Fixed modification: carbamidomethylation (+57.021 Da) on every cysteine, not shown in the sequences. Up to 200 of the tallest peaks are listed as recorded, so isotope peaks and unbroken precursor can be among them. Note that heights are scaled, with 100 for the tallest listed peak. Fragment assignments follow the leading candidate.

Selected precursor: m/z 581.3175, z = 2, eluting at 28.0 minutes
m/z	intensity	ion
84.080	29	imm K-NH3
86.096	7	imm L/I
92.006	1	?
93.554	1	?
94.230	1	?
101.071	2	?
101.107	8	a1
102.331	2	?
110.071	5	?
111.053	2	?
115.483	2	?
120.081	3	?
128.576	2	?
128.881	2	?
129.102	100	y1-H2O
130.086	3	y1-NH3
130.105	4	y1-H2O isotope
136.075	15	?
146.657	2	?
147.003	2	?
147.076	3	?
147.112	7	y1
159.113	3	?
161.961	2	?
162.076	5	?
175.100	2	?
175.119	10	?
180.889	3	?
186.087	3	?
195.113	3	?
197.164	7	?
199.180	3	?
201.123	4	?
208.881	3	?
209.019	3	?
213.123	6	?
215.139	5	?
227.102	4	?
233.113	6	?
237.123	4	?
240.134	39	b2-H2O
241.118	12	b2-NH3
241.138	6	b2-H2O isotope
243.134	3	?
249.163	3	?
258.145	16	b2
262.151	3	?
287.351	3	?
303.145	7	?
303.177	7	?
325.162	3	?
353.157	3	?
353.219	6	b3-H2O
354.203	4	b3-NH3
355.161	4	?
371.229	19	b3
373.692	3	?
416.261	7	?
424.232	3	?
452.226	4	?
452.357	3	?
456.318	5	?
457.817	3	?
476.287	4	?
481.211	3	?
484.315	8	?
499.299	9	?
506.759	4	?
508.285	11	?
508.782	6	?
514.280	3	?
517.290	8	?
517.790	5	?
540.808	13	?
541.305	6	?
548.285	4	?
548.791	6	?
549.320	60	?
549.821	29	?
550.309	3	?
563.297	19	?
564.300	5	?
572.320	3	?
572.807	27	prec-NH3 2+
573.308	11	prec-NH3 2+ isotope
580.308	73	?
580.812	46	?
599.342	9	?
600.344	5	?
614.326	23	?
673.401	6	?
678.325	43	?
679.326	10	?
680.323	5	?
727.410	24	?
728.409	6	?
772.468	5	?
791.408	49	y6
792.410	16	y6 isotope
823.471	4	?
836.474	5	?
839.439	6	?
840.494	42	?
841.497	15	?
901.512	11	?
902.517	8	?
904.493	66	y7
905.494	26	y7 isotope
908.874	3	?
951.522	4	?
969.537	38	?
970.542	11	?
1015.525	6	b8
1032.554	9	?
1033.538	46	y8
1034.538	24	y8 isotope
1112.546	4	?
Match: KEIDEMLRK (probable, 95%)
Mods: none; Formula: C49H88N14O16S; Calculated monoisotopic mass: 1160.6223 Da; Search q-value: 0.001; Protein: DNA-binding protein (CTM62_09695, A0A0S3UHD2); Organism: Prevotella intermedia; Neutral mass: 1160.620 Da; Residues the ladder does not order: D4-R8

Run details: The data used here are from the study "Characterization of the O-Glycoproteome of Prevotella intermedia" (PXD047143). This one is from Prevotella intermedia ATCC 25611 = DSM 20706. Digestion was done with trypsin. Data were collected on Orbitrap Fusion Lumos.